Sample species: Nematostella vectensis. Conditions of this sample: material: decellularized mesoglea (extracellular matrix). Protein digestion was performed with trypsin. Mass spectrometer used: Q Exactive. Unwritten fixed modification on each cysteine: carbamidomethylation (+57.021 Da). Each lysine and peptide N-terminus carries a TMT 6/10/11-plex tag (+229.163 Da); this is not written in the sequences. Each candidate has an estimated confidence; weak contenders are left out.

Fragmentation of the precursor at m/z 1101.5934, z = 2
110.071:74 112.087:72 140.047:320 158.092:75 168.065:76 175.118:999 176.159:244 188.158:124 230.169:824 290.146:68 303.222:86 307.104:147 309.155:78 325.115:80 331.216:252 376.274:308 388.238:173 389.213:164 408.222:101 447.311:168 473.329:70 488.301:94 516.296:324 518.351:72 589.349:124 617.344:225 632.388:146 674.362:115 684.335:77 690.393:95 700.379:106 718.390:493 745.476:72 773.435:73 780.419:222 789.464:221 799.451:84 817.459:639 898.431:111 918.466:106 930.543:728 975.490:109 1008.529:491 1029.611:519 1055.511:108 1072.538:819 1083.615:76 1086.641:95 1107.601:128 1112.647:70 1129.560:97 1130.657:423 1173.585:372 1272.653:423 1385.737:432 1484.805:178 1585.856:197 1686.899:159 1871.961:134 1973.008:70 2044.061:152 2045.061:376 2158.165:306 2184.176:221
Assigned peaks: 175.118 (y_1+ +R), 290.146 (y_2+ +D), 389.213 (y_3+ +V), 918.466 (y_8+), 975.490 (y_9+ +G), 1072.538 (y_10+ +P), 1173.585 (y_11+ +T), 1272.653 (y_12+ +V), 1385.737 (y_13+ +I), 1484.805 (y_14+ +V), 1585.856 (y_15+ +T), 1686.899 (y_16+ +T), 331.216 (b_1+ +T), 388.238 (b_2+ +G), 516.296 (b_3+ +Q), 617.344 (b_4+ +T), 718.390 (b_5+ +T), 817.459 (b_6+ +V), 930.543 (b_7+ +I), 1029.611 (b_8+ +V), 1130.657 (b_9+ +T), 158.092 (y_1-NH3+), 1055.511 (y_10-NH3+), 700.379 (b_5-H2O+), 799.451 (b_6-H2O+), 1112.647 (b_9-H2O+), 303.222 (a_1+), 488.301 (a_3+), 589.349 (a_4+), 690.393 (a_5+), 789.464 (a_6+), 309.155 (internal-PGPG), 408.222 (internal-PGPGV), 112.087 (Imm-R-NH3), 230.169 (cleaved tag)
Potential peptides:
1. TGQTTVIVTPGPGVFEVDR, 90%
Mods: only the fixed ones
Molecular formula: C95[13C]4H161N24[15N]O31
Calculated monoisotopic mass: 2201.1895 Da
Explained intensity: 68%
Bond coverage: 14 of 18
Residues the ladder does not order: P12-E16